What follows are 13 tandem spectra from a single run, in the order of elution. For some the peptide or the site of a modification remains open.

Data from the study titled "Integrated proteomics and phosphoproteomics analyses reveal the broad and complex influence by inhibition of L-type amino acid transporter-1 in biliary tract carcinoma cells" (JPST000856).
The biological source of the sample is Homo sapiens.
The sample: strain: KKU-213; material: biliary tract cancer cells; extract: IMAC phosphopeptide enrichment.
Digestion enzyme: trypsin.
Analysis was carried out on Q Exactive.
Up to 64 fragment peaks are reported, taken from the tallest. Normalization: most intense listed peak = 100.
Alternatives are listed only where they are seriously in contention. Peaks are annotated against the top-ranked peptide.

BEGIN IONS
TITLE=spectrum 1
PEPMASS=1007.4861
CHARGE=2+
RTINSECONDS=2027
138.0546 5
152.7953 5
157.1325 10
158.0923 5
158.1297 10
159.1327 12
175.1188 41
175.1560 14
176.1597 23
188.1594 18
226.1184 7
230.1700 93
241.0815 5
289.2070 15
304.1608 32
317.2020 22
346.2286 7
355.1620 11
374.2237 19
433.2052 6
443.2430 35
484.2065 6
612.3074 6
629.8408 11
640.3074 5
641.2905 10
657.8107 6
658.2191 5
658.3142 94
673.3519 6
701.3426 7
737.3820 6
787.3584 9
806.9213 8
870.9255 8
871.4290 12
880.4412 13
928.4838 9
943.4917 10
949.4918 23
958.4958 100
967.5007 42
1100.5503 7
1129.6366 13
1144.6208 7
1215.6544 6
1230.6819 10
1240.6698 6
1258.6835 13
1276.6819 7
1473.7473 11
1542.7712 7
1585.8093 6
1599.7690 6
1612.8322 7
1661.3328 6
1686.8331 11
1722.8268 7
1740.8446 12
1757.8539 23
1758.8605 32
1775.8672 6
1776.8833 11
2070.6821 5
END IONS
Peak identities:
mz,ion
158.0923,y1-NH3
175.1188,y1
226.1184,internal PQ
230.1700,tag ion
289.2070,a1
304.1608,y2
317.2020,b1
346.2286,a2
355.1620,internal EPQ
374.2237,b2
433.2052,y3
443.2430,b3-H3PO4
484.2065,internal EPQE
629.8408,b10-H3PO4²⁺
640.3074,y5-H2O
641.2905,y5-NH3
658.3142,y5
701.3426,b7-H3PO4
737.3820,y12²⁺
787.3584,y6
806.9213,b13-H3PO4²⁺
958.4958,parent-H3PO4²⁺
1129.6366,b9-H3PO4
1144.6208,y7
1215.6544,y8
1258.6835,b10-H3PO4
1473.7473,y12
1542.7712,y13-H3PO4
1612.8322,b13-H3PO4
Best hit: (tmt)-SGS(ph)GGGSAK(tmt)EPQEER
Match probability: 0.99
Not ruled out: none
Explained intensity: 61%
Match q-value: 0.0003

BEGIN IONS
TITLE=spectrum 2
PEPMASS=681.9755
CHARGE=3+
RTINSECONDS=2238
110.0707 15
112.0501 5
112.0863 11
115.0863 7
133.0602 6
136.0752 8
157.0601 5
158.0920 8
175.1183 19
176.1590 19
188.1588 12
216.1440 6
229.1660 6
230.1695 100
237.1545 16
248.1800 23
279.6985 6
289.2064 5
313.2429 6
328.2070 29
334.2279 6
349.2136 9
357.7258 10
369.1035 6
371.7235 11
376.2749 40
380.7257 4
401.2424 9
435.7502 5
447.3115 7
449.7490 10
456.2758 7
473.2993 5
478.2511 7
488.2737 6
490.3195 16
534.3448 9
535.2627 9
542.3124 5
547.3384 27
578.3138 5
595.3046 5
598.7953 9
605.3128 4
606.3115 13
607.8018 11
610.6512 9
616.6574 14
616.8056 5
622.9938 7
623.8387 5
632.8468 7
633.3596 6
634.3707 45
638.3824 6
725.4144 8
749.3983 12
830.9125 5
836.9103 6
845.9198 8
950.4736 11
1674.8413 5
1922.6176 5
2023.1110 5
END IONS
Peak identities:
mz,ion
112.0863,imm(R-NH3)
230.1695,tag ion
237.1545,b2²⁺
289.2064,a1
328.2070,b4-H3PO4²⁺
371.7235,b5-H3PO4²⁺
376.2749,y1
456.2758,b2-NH3
473.2993,b2
490.3195,y2
547.3384,y3
634.3707,y4
749.3983,y5
950.4736,y7
Best hit: (tmt)-SRLS(ph)SSS(ph)SNDSGNK(tmt)
Match probability: 0.50
Not ruled out: (tmt)-SRLS(ph)SS(ph)SSNDSGNK(tmt) (confidence 0.35); (tmt)-SRLS(ph)SSSS(ph)NDSGNK(tmt) (confidence 0.05)
Positional isomers that this scan does not fully resolve.

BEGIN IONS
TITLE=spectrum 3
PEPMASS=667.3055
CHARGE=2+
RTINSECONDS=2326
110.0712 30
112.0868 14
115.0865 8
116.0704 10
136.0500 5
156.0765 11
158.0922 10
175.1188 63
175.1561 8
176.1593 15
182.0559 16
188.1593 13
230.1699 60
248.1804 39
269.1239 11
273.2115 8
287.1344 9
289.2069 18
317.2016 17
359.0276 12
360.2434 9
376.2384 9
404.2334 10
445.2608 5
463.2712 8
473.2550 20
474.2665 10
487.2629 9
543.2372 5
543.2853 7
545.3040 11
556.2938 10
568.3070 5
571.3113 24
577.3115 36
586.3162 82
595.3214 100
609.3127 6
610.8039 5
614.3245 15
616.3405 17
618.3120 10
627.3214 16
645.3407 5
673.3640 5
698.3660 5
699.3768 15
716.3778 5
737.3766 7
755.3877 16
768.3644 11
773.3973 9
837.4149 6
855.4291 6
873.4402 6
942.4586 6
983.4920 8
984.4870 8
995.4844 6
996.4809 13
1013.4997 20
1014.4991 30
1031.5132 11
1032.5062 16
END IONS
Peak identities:
mz,ion
112.0868,imm(R-NH3)
158.0922,y1-NH3
175.1188,y1
230.1699,tag ion
287.1344,y2-NH3
289.2069,a1
317.2016,b1
376.2384,a2
404.2334,b2
473.2550,b3-H3PO4
474.2665,y4
543.2372,a3
545.3040,y5
616.3405,y6
618.3120,parent-H3PO4²⁺
699.3768,y7-CH4SO
Best hit: (tmt)-SSS(ph)M(ox)AAGLER
Match probability: 0.95
Not ruled out: none
Explained intensity: 29%
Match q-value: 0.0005

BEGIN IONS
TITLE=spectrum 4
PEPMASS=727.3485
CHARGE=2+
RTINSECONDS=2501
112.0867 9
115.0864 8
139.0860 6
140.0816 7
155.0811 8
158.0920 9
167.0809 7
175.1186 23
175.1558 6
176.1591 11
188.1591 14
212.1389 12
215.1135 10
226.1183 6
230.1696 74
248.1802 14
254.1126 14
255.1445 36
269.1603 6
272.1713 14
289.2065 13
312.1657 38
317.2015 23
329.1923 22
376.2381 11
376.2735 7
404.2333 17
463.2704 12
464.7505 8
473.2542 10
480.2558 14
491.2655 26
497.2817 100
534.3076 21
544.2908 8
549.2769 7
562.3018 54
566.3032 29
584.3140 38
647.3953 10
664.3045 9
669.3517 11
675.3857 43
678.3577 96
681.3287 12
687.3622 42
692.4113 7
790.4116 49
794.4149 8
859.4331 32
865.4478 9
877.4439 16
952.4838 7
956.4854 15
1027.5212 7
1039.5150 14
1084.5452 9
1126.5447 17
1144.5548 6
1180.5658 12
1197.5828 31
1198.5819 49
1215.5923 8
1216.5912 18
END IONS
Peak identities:
mz,ion
112.0867,imm(R-NH3)
155.0811,internal GP
158.0920,y1-NH3
175.1186,y1
226.1183,internal PAG
230.1696,tag ion
255.1445,y2-NH3
272.1713,y2
289.2065,a1
312.1657,y3-NH3
317.2015,b1
329.1923,y3
376.2381,a2
404.2333,b2
463.2704,a3
473.2542,b3-H2O
480.2558,y5-NH3
491.2655,b3
497.2817,y5
534.3076,a4
544.2908,b4-H2O
562.3018,b4
566.3032,y6-H3PO4
647.3953,a5
675.3857,b5
678.3577,parent-H3PO4²⁺
681.3287,y7-H3PO4
790.4116,b6
794.4149,y8-H3PO4
859.4331,b7-H3PO4
865.4478,y9-H3PO4
952.4838,y10-H3PO4
956.4854,b8-H3PO4
1027.5212,b9-H3PO4
1039.5150,y11-H3PO4
1084.5452,b10-H3PO4
Best hit: (tmt)-SSSALDS(ph)PAGPR
Match probability: 0.99
Not ruled out: none
Explained intensity: 69%
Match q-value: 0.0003

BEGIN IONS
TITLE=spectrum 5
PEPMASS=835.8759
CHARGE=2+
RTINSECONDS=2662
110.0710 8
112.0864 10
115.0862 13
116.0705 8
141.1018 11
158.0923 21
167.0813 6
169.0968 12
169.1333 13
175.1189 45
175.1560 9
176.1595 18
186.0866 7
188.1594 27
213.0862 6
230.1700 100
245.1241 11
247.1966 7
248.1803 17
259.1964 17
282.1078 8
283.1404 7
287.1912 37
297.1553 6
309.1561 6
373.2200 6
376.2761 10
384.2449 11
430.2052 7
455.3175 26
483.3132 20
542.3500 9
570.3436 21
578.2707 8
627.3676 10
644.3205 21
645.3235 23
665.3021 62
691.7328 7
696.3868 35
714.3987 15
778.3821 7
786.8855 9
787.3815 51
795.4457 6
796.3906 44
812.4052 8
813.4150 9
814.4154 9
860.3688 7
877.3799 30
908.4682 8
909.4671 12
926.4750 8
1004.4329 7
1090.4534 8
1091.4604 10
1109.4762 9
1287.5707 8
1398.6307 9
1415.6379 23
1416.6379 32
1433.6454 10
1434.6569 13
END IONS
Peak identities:
mz,ion
112.0864,imm(R-NH3)
158.0923,y1-NH3
175.1189,y1
230.1700,tag ion
245.1241,y2-NH3
259.1964,a1
287.1912,b1
384.2449,b2
430.2052,y4-NH3
455.3175,a3
483.3132,b3
542.3500,a4
570.3436,b4
578.2707,y5
627.3676,b5
665.3021,y6
696.3868,b6-H3PO4
786.8855,parent-H3PO4²⁺
877.3799,y8
908.4682,b8-H3PO4
1090.4534,y11-H3PO4
1091.4604,y11-H3PO4 iso1
Best hit: (tmt)-GPVSGS(ph)PDSMNASR
Match probability: 0.99
Not ruled out: none
Explained intensity: 49%

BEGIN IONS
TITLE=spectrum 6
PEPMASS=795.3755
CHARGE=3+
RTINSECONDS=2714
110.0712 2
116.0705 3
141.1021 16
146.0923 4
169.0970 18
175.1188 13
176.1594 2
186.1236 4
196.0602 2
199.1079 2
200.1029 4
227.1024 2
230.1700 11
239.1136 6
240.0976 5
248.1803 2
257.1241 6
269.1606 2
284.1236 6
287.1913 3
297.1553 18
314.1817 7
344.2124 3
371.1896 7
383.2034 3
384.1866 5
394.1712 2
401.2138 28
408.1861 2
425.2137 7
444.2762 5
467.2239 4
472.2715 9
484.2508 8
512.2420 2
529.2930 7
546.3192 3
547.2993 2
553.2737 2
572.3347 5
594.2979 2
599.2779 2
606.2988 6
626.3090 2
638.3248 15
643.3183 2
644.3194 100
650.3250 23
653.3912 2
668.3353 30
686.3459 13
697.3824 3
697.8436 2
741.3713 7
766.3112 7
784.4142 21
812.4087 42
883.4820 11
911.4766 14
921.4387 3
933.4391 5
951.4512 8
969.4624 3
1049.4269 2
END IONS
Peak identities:
mz,ion
141.1021,internal PA-CO
169.0970,internal PA
175.1188,y1
199.1079,internal PE-CO
200.1029,internal AQ
227.1024,internal PE
230.1700,tag ion
257.1241,internal QQ
284.1236,internal DPA
287.1913,b1
297.1553,internal PAQ
344.2124,b2
383.2034,y3-H2O
384.1866,y3-NH3
401.2138,y3
425.2137,internal PAQQ
444.2762,a3
472.2715,b3
484.2508,y4-H3PO4
529.2930,b4
626.3090,b5-H2O
644.3194,b5
668.3353,y6-H3PO4
741.3713,b6
766.3112,y6
784.4142,a7
812.4087,b7
883.4820,a8
911.4766,b8
951.4512,y9-H3PO4
1049.4269,y9
Best hit: (tmt)-GGQGDPAVPAQQPADPST(ph)PER
Match probability: 0.98
Not ruled out: none
Explained intensity: 74%

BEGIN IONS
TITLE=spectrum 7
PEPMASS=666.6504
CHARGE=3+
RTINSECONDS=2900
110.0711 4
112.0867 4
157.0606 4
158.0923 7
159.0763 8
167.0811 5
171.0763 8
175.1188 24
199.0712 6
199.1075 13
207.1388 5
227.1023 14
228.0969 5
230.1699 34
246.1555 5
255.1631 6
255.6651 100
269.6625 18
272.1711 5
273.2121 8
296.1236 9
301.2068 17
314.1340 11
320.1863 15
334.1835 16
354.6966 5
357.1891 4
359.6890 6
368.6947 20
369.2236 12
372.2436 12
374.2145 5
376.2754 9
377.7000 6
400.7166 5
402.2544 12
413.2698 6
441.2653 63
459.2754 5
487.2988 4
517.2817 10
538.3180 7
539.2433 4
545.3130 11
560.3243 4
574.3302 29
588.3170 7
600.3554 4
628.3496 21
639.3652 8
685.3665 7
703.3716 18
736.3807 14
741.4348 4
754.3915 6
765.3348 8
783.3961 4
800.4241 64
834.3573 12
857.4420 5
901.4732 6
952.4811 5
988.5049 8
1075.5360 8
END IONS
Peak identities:
mz,ion
112.0867,imm(R-NH3)
158.0923,y1-NH3
159.0763,internal SA
175.1188,y1
199.1075,internal TP
227.1023,internal PE
230.1699,tag ion
246.1555,y2
273.2121,a1
296.1236,internal PES-H2O
301.2068,b1
314.1340,internal PES
357.1891,y3-NH3
372.2436,b2
374.2145,y3
400.7166,y7²⁺
441.2653,b3-H3PO4
487.2988,y4
538.3180,b4-H3PO4
539.2433,b3
574.3302,y5
685.3665,y6-H2O
703.3716,y6
754.3915,b6-H3PO4
765.3348,b5
783.3961,y7-NH3
800.4241,y7
834.3573,b6-H2O
901.4732,y8
988.5049,y9
1075.5360,y10
Best hit: (tmt)-AAS(ph)PESASSTPESLQAR
Match probability: 0.99
Not ruled out: none
Explained intensity: 54%

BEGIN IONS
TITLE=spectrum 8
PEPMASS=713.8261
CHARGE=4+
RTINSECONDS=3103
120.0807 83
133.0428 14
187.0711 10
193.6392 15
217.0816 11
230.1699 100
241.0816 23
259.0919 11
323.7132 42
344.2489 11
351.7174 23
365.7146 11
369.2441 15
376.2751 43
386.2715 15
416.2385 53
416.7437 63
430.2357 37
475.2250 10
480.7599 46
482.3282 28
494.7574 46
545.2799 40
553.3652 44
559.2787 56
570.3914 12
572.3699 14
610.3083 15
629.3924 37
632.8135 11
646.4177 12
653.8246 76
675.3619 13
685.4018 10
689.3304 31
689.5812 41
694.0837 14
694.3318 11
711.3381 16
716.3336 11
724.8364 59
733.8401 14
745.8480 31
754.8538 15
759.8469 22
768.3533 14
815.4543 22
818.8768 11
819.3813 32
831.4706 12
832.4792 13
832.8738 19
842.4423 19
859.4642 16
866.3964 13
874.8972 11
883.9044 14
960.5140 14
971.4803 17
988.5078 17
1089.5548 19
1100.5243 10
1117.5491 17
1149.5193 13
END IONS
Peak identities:
mz,ion
120.0807,imm(F)
133.0428,imm(C(cam))
187.0711,internal EG
193.6392,b1²⁺
217.0816,internal SE
230.1699,tag ion
241.0816,internal EE-H2O
259.0919,internal EE
323.7132,y4²⁺
365.7146,b4²⁺
376.2751,y1
386.2715,b1
416.7437,y6²⁺
430.2357,b5²⁺
482.3282,b2-NH3
494.7574,b6²⁺
553.3652,b3-NH3
559.2787,b7²⁺
570.3914,b3
572.3699,y3-NH3
610.3083,y9²⁺
629.3924,y4-NH3
632.8135,b8²⁺
646.4177,y4
653.8246,y10²⁺
689.3304,parent-H3PO4⁴⁺
689.5812,parent-H3PO4⁴⁺ iso1
711.3381,y11²⁺
724.8364,b10-H3PO4²⁺
745.8480,y12-H3PO4²⁺
768.3533,b11-H3PO4²⁺
815.4543,y6-NH3
819.3813,y13-H3PO4²⁺
831.4706,a5
832.4792,y6
832.8738,b12-H3PO4²⁺
842.4423,b5-NH3
859.4642,b5
883.9044,y14-H3PO4²⁺
960.5140,a6
971.4803,b6-NH3
988.5078,b6
1089.5548,a7
1100.5243,b7-NH3
1117.5491,b7
Best hit: (tmt)-RIAC(cam)EEEFS(ph)DSEEEGEGGRK(tmt)
Match probability: 0.95
Not ruled out: none
Explained intensity: 78%
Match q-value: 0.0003

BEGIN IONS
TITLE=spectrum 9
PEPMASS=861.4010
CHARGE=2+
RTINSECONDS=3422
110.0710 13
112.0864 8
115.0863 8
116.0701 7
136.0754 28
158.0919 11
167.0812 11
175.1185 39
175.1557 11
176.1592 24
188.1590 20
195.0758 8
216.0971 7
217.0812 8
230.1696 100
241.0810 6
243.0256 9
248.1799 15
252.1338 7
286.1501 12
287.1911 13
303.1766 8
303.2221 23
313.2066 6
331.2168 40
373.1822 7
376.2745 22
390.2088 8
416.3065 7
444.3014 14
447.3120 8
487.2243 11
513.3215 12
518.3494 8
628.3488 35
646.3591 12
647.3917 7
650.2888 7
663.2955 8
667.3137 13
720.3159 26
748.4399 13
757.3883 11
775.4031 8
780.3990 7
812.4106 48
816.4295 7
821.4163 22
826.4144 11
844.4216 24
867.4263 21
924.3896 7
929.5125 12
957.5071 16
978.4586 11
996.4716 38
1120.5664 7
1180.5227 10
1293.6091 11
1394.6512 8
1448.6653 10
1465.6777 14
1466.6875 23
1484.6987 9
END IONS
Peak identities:
mz,ion
112.0864,imm(R-NH3)
136.0754,imm(Y)
158.0919,y1-NH3
175.1185,y1
216.0971,internal SQ
217.0812,internal ES
230.1696,tag ion
286.1501,y2-NH3
303.1766,y2
303.2221,a1
331.2168,b1
373.1822,y3-NH3
390.2088,y3
416.3065,a2
444.3014,b2
487.2243,y4-NH3
513.3215,b3-H3PO4
628.3488,b4-H3PO4
650.2888,y5-NH3
667.3137,y5
757.3883,b5-H3PO4
780.3990,y6
812.4106,parent-H3PO4²⁺
844.4216,b6-H3PO4
867.4263,y7
924.3896,b6-H2O
957.5071,b7-H3PO4
978.4586,y8-H2O
996.4716,y8
1120.5664,b8-H3PO4
1180.5227,y10-H3PO4
1293.6091,y11-H3PO4
Best hit: (tmt)-TLS(ph)DESIYNSQR
Match probability: 0.98
Not ruled out: none
Explained intensity: 61%

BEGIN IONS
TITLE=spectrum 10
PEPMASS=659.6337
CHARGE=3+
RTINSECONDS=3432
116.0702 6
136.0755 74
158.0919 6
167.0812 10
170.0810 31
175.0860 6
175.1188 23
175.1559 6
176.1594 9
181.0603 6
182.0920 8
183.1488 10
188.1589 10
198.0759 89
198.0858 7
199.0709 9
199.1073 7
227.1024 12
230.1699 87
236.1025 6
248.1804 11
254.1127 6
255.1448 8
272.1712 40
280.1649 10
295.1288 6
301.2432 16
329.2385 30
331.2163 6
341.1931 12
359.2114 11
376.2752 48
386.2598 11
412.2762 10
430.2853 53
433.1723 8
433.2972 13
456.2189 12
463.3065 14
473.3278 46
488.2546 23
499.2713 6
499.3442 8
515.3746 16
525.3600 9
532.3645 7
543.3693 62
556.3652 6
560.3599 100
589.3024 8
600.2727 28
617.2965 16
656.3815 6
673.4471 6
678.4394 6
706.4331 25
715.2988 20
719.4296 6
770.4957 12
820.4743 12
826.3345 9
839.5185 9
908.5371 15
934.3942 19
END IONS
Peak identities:
mz,ion
136.0755,imm(Y)
158.0919,y1-NH3
175.1188,y1
230.1699,tag ion
255.1448,y2-NH3
272.1712,y2
301.2432,a1
329.2385,b1
341.1931,y3-H3PO4
412.2762,b2-H2O
430.2853,b2
456.2189,y4-H3PO4
515.3746,a3
525.3600,b3-H2O
543.3693,b3
600.2727,y6-H3PO4
678.4394,a4
706.4331,b4
715.2988,y7-H3PO4
820.4743,b5
Best hit: (tmt)-VTLYNTDQDGSDS(ph)PR
Match probability: 0.98
Not ruled out: none
Explained intensity: 45%

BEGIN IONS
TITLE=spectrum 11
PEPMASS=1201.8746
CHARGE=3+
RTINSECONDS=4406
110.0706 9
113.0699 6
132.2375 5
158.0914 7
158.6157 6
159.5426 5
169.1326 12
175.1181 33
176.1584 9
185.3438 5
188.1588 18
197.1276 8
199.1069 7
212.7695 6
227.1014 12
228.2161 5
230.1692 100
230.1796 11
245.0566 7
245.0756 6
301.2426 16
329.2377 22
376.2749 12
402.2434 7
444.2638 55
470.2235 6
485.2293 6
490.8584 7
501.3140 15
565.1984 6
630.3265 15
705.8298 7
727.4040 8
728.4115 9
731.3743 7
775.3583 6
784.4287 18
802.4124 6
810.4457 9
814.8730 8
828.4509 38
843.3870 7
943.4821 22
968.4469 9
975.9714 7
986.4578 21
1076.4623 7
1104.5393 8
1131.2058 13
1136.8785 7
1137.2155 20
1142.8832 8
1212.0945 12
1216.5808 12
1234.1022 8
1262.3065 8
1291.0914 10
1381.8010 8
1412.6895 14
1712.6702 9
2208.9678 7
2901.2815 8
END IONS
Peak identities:
mz,ion
158.0914,y1-NH3
175.1181,y1
230.1692,tag ion
301.2426,a1
329.2377,b1
402.2434,y3
444.2638,b2
470.2235,internal PVSAD
501.3140,y4
630.3265,b4
727.4040,y6
731.3743,b5
802.4124,b6
810.4457,y7-H2O
828.4509,y7
943.4821,y8
986.4578,b8-H3PO4
1216.5808,y11
1412.6895,y13
Best hit: (tmt)-VDGETAS(ph)DSESRAES(ph)APLPVSADDTPEVLNR
Match probability: 0.25
Not ruled out: (tmt)-VDGETAS(ph)DSES(ph)RAESAPLPVSADDTPEVLNR (confidence 0.20); (tmt)-VDGETAS(ph)DS(ph)ESRAESAPLPVSADDTPEVLNR (confidence 0.15); (tmt)-VDGETASDS(ph)ESRAES(ph)APLPVSADDTPEVLNR (confidence 0.10); none of these (confidence 0.30)
Positional isomers that this scan does not fully resolve.

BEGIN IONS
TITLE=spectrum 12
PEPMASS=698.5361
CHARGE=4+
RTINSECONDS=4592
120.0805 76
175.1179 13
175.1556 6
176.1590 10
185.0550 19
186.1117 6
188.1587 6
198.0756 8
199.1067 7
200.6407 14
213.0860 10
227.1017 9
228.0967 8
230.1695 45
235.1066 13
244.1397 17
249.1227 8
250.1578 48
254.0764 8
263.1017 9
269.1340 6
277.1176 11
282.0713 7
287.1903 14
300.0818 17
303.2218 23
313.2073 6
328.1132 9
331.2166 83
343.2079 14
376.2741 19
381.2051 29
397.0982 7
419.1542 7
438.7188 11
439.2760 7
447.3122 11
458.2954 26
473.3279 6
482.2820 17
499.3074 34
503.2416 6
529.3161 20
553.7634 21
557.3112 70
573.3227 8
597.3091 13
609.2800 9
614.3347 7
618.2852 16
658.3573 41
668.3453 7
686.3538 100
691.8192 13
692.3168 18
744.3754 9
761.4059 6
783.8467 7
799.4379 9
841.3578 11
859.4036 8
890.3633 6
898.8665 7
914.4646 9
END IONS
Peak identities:
mz,ion
120.0805,imm(F)
175.1179,y1
199.1067,internal PE-CO
227.1017,internal PE
230.1695,tag ion
235.1066,internal DF-CO
244.1397,y2-H3PO4
249.1227,internal FE-CO
250.1578,y4-H3PO4²⁺
263.1017,internal DF
277.1176,internal FE
303.2218,a1
331.2166,b1
381.2051,y6-H3PO4²⁺
438.7188,y7-H3PO4²⁺
499.3074,y4-H3PO4
503.2416,y8-H3PO4²⁺
529.3161,a3
553.7634,y9-H3PO4²⁺
557.3112,b3
614.3347,y5-H3PO4
618.2852,y10-H3PO4²⁺
658.3573,a4
668.3453,b4-H2O
686.3538,b4
691.8192,y11-H3PO4²⁺
692.3168,y11-H3PO4²⁺ iso1
761.4059,y6-H3PO4
799.4379,b5
914.4646,b6
Best hit: (tmt)-TPEELDDS(ph)DFETEDFDVRS(ph)R
Match probability: 0.99
Not ruled out: none
Explained intensity: 69%

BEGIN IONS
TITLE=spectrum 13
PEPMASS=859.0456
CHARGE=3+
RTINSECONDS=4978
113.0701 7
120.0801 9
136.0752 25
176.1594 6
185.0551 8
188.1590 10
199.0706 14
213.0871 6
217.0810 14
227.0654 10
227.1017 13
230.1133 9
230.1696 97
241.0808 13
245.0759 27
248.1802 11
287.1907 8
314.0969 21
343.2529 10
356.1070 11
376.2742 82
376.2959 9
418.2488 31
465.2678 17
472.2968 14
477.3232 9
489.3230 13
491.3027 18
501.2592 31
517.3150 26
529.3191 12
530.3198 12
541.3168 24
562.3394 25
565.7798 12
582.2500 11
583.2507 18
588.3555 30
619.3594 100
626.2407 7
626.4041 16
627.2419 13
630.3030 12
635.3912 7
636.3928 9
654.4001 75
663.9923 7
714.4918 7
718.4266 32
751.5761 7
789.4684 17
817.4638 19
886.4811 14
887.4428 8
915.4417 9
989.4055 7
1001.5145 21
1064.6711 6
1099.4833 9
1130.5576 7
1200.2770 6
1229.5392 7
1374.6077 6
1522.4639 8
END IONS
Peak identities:
mz,ion
136.0752,imm(Y)
230.1696,tag ion
343.2529,b1
376.2742,y1
472.2968,b2
491.3027,y2
541.3168,b3-H3PO4
562.3394,y3
619.3594,y4
654.4001,b4-H3PO4
718.4266,y5
789.4684,y6
817.4638,b5-H3PO4
887.4428,a5
915.4417,b5
1099.4833,b7-H3PO4
Best hit: (tmt)-LES(ph)LYS(ph)DEEDESAVGADK(tmt)
Match probability: 0.80
Not ruled out: (tmt)-LES(ph)LYSDEEDES(ph)AVGADK(tmt) (confidence 0.20)
Positional isomers that this scan does not fully resolve.